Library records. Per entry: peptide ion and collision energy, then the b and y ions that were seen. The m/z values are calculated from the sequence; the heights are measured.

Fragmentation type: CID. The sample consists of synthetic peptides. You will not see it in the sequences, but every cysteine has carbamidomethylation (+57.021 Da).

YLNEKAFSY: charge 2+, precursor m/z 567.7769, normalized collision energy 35
182.0812 13 y1
269.1132 27 y2
277.1547 28 b2
308.1605 1 y5^2+
360.1898 1 b6^2+
391.1976 7 b3
416.1816 4 y3
429.7032 3 y7^2+
433.7240 2 b7^2+
477.2400 16 b8^2+
486.2453 3 y8^2+
487.2187 2 y4
520.2402 8 b4
615.3137 12 y5
648.3351 3 b5
719.3723 7 b6
744.3563 12 y6
858.3992 100 y7
866.4407 43 b7
953.4727 31 b8
971.4833 5 y8

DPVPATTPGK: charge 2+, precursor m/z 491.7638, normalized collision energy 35
147.1128 1 y1
204.1343 1 y2
213.0870 4 b2
252.1448 1 y5^2+
301.1870 3 y3
312.1554 41 b3
336.1898 5 y7^2+
385.7240 15 y8^2+
402.2347 1 y4
409.2082 1 b4
434.2504 1 y9^2+
480.2453 1 b5
503.2824 1 y5
574.3195 1 y6
581.2930 1 b6
671.3723 100 y7
682.3406 2 b7
770.4407 3 y8
779.3934 1 b8
836.4149 1 b9
867.4935 1 y9

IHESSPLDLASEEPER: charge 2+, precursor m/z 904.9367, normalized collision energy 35
251.1503 1 b2
304.1616 1 y2
380.1928 21 b3
401.2143 17 y3
440.2140 1 b8^2+
465.7300 1 y8^2+
467.2249 5 b4
523.2435 1 y9^2+
530.2569 17 y4
532.2745 5 b10^2+
554.2569 15 b5
579.7855 1 y10^2+
628.3119 1 y11^2+
640.3119 1 b12^2+
651.3097 1 b6
659.2995 7 y5
671.8279 1 y12^2+
715.3439 1 y13^2+
746.3315 32 y6
753.3596 1 b14^2+
764.3937 6 b7
779.8652 1 y14^2+
817.3687 24 y7
848.3947 56 y15^2+
879.4207 24 b8
930.4527 39 y8
992.5048 15 b9
1045.4796 17 y9
1063.5419 23 b10
1150.5739 4 b11
1158.5637 5 y10
1255.6165 100 y11
1279.6165 13 b12
1342.6486 25 y12
1408.6591 17 b13
1429.6805 42 y13
1505.7118 1 b14
1558.7231 56 y14
1634.7544 3 b15
1695.7820 1 y15

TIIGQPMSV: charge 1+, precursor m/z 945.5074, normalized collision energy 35
328.2231 3 b3
336.1588 1 y3
385.2445 3 b4
433.2115 89 y4
513.3031 39 b5
561.2701 5 y5
610.3559 4 b6
618.2916 13 y6
731.3756 39 y7
741.3964 100 b7
828.4284 97 b8
844.4597 1 y8

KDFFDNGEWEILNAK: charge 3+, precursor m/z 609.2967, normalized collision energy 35
196.1024 1 b3^2+
218.1499 6 y2
244.1292 2 b2
279.6841 3 y5^2+
327.1501 1 b5^2+
332.1928 51 y3
344.2054 4 y6^2+
384.1716 1 b6^2+
391.1976 5 b3
412.6823 4 b7^2+
437.2451 70 y7^2+
445.2769 93 y4
477.2036 29 b8^2+
501.7664 4 y8^2+
530.2771 3 y9^2+
538.2660 11 b4
558.3610 100 y5
570.2433 58 b9^2+
587.2986 3 y10^2+
634.7646 86 b10^2+
644.8120 3 y11^2+
653.2930 9 b5
687.4036 80 y6
691.3066 80 b11^2+
718.3463 1 y12^2+
747.8486 50 b12^2+
767.3359 5 b6
791.8804 1 y13^2+
804.8701 17 b13^2+
824.3574 9 b7
840.3887 15 b14^2+
849.3939 2 y14^2+
873.4828 62 y7
953.4000 64 b8
1002.5255 2 y8
1059.5470 1 y9
1139.4792 9 b9
1173.5898 1 y10
1268.5219 5 b10
1288.6168 1 y11
1381.6060 1 b11

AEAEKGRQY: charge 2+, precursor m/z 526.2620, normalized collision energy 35
182.0812 26 y1
201.0870 7 b2
262.1348 1 y4^2+
265.1345 1 b5^2+
272.1241 1 b3
310.1397 2 y2
326.1823 1 y5^2+
371.6957 2 b7^2+
390.7036 1 y6^2+
401.1667 1 b4
426.2221 8 y7^2+
435.7250 44 b8^2+
466.2408 1 y3
529.2617 1 b5
586.2831 1 b6
651.3573 1 y5
742.3842 2 b7
780.3999 1 y6
851.4370 100 y7
870.4428 22 b8
980.4796 1 y8

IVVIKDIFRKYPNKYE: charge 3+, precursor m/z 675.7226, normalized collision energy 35
213.1598 4 b2
220.1130 1 y3^2+
277.1345 1 y4^2+
277.2072 1 b5^2+
311.1237 4 y2
312.2282 4 b3
325.6609 1 y5^2+
334.7207 1 b6^2+
391.2627 1 b7^2+
407.1925 1 y6^2+
425.3122 1 b4
439.2187 1 y3
471.2400 1 y7^2+
542.8475 1 b9^2+
549.2905 1 y8^2+
553.2617 2 y4
553.4072 2 b5
606.8950 6 b10^2+
622.8248 3 y9^2+
650.3144 7 y5
668.4341 1 b6
679.3668 3 y10^2+
688.4266 3 b11^2+
736.8802 9 y11^2+
736.9530 9 b12^2+
781.5182 1 b7
793.9745 3 b13^2+
800.9277 31 y12^2+
813.3777 3 y6
857.4698 50 y13^2+
858.0220 50 b14^2+
907.0040 100 y14^2+
928.5866 1 b8
939.5536 5 b15^2+
941.4727 2 y7
956.5382 7 y15^2+
1084.6877 1 b9
1097.5739 1 y8
1212.7827 1 b10
1244.6422 1 y9
1357.7263 1 y10
1375.8461 1 b11
1472.7533 1 y11
1472.8988 1 b12

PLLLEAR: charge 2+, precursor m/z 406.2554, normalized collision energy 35
175.1190 1 y1
211.1441 43 b2
246.1561 27 y2
301.1870 1 y5^2+
324.2282 21 b3
357.7291 1 y6^2+
375.1987 15 y3
437.3122 5 b4
488.2827 41 y4
566.3548 11 b5
601.3668 100 y5
637.3920 1 b6
714.4509 15 y6

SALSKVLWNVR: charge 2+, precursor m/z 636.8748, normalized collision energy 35
244.1474 1 b5^2+
272.1605 5 b3
274.1874 3 y2
344.2005 1 y5^2+
359.1925 11 b4
388.2303 13 y3
443.2633 1 b8^2+
457.7822 11 y7^2+
487.2875 7 b5
501.2982 25 y8^2+
557.8402 37 y9^2+
574.3096 45 y4
586.3559 27 b6
593.3588 5 y10^2+
687.3937 78 y5
699.4399 21 b7
786.4621 100 y6
885.5193 8 b8
914.5571 22 y7
999.5622 1 b9
1001.5891 23 y8
1098.6306 3 b10
1114.6731 2 y9

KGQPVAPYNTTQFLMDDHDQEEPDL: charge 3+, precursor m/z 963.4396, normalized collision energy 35
314.1823 1 b3
344.1816 11 y3
411.2350 1 b4
421.2320 1 b8^2+
473.2242 1 y4
478.2534 1 b9^2+
510.3035 1 b5
528.7773 1 b10^2+
549.2227 1 y9^2+
581.3406 1 b6
602.2668 1 y5
643.3304 1 b12^2+
672.2564 1 y11^2+
678.3933 1 b7
716.8646 1 b13^2+
730.3254 1 y6
773.4066 2 b14^2+
802.3327 1 y13^2+
838.9269 1 b15^2+
841.4567 1 b8
845.3523 1 y7
866.3619 1 y14^2+
896.4404 1 b16^2+
953.9538 1 b17^2+
955.4996 1 b9
967.4097 1 y16^2+
982.4113 1 y8
1022.4833 1 b18^2+
1024.4312 1 y17^2+
1056.5472 1 b10
1097.4382 1 y9
1144.0260 2 b20^2+
1154.4891 1 y19^2+
1157.5950 1 b11
1190.0077 1 y20^2+
1208.5474 13 b21^2+
1212.4651 1 y10
1239.5419 1 y21^2+
1273.0686 100 b22^2+
1285.6536 1 b12
1288.0684 1 y22^2+
1321.5950 1 b23^2+
1343.5056 1 y11
1379.1085 2 b24^2+
1432.7219 1 b13
1456.5897 1 y12
1545.8060 1 b14
1603.6581 1 y13
1676.8464 1 b15
1791.8734 1 b16
1906.9004 1 b17

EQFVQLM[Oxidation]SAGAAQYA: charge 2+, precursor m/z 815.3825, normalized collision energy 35
253.1183 18 y2
258.1085 3 b2
381.1768 18 y3
405.1768 12 b3
452.2140 25 y4
504.2453 32 b4
523.2511 6 y5
580.2725 59 y6
632.3038 45 b5
651.3097 22 y7
738.3417 100 y8
745.3879 57 b6
885.3771 57 y9
892.4233 97 b7
979.4553 21 b8
998.4612 75 y10
1050.4924 75 b9
1107.5139 18 b10
1126.5198 84 y11
1178.5510 74 b11
1225.5881 16 y12
1249.5881 53 b12
1372.6566 1 y13
1377.6467 52 b13

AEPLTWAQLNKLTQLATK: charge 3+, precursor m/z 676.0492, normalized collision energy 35
201.0870 2 b2
248.1605 1 y2
298.1397 1 b3
319.1976 1 y3
411.2238 1 b4
432.2816 1 y4
451.7871 1 y8^2+
508.8086 1 y9^2+
512.2715 1 b5
560.3402 1 y5
565.3506 1 y10^2+
626.8379 1 b11^2+
629.3799 1 y11^2+
661.3879 3 y6
683.3799 1 b12^2+
698.3508 1 b6
733.9037 1 b13^2+
757.9381 5 y13^2+
769.3879 1 b7
774.4720 2 y7
797.9330 1 b14^2+
808.4620 8 y14^2+
854.4750 1 b15^2+
865.0040 2 y15^2+
889.9936 2 b16^2+
897.4465 1 b8
902.5670 1 y8
913.5303 100 y16^2+
940.5175 1 b17^2+
1010.5306 1 b9
1016.6099 1 y9
1124.5735 1 b10
1252.6685 1 b11
1365.7526 1 b12
1466.8002 1 b13
1594.8588 1 b14

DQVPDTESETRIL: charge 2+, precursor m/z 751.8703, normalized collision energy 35
244.0928 18 b2
245.1860 2 y2
343.1612 18 b3
401.2871 2 y3
424.2296 1 y7^2+
440.2140 1 b4
502.3347 4 y4
532.2669 1 y9^2+
555.2409 1 b5
580.7933 20 y10^2+
629.7809 10 b11^2+
630.3275 21 y11^2+
631.3774 2 y5
656.2886 1 b6
686.3230 32 b12^2+
694.3568 1 y12^2+
718.4094 6 y6
785.3312 3 b7
847.4520 2 y7
872.3632 1 b8
948.4996 3 y8
1001.4058 3 b9
1063.5266 2 y9
1102.4535 2 b10
1160.5793 100 y10
1258.5546 5 b11
1259.6478 8 y11
1371.6387 1 b12

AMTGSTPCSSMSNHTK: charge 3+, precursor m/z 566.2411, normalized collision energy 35
193.1133 1 y3^2+
203.0849 5 b2
248.1605 1 y2
250.1348 1 y4^2+
293.6508 1 y5^2+
304.1326 4 b3
359.1711 1 y6^2+
361.1540 1 b4
385.2194 1 y3
402.6871 1 y7^2+
446.2031 1 y8^2+
448.1860 1 b5
499.2623 11 y4
526.2184 20 y9^2+
549.2337 5 b6
574.7448 1 y10^2+
586.2944 3 y5
625.2686 2 y11^2+
646.2865 1 b7
668.7847 10 y12^2+
697.2953 21 y13^2+
717.3348 2 y6
725.2814 3 b14^2+
747.8192 100 y14^2+
775.8052 8 b15^2+
804.3669 3 y7
806.3171 1 b8
891.3989 2 y8
893.3492 1 b9
1051.4296 1 y9
1111.4216 1 b11
1148.4823 1 y10